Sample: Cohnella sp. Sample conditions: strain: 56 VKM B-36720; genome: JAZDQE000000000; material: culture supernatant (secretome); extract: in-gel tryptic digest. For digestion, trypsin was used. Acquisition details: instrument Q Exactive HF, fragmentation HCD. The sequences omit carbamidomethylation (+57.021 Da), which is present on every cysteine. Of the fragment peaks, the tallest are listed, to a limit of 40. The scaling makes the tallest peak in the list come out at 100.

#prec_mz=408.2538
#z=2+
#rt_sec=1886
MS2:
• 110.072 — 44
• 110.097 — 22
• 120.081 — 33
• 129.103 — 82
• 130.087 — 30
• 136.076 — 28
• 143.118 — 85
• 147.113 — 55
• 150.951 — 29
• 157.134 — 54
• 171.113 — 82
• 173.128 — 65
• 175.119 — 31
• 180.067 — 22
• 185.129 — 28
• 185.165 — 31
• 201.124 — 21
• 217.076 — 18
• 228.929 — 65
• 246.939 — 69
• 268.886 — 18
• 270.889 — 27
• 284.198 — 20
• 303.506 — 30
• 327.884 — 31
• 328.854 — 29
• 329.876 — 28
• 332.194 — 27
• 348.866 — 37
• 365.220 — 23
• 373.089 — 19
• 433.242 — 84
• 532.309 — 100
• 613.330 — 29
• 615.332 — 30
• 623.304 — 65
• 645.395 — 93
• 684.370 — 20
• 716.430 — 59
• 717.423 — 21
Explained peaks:
mz,ion
129.103,y1-H2O
130.087,y1-NH3
143.118,a2
147.113,y1
171.113,b2
284.198,b3
332.194,y4
433.242,y5
532.309,y6
645.395,y7
716.430,y8
Likeliest peptide: VAIVTGAGK - very high
Modifications: none
Chemical formula: C36H66N10O11
Calculated monoisotopic mass: 814.4913 Da
Precursor error: +2.2 ppm
Explained intensity: 43%
Bond coverage: 6 of 8
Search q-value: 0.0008
Neutral mass: 814.493 Da
Order not fixed by the main ion series: G6-G8